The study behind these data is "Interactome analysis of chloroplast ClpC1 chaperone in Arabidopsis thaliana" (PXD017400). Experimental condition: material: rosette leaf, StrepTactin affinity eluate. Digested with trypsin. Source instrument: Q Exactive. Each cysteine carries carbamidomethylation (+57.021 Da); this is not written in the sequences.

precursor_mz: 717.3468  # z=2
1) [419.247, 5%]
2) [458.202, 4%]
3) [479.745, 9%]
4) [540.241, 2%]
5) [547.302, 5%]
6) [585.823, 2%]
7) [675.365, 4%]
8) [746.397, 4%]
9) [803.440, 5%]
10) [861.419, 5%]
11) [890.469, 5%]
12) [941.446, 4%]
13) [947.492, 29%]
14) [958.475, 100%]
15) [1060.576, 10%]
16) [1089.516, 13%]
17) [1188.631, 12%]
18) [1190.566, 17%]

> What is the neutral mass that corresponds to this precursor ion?
A neutral mass of 1432.679 Da follows from (m/z − 1.00728) × 2.

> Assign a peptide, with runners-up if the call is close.
SGVTMPNAEQPFR
ID confidence: near certain
Not ruled out: nothing close

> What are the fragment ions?
419.25  y3+
458.20  b5-H2O+
479.75  y8++
540.24  int(PNAEQ)
547.30  y4+
861.42  y7+
941.45  y8-NH3+
958.48  y8+
1089.52  y9+
1190.57  y10+

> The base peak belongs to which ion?
m/z 958.475: y8+, the last 8 residues (PNAEQPFR), charge 1+.

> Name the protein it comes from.
Polyadenylate-binding protein RBP47A (RBP47A, F4I3B3), residues 181 to 193; it is shared, with other genes numbering 3.

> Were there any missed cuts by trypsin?
No missed sites.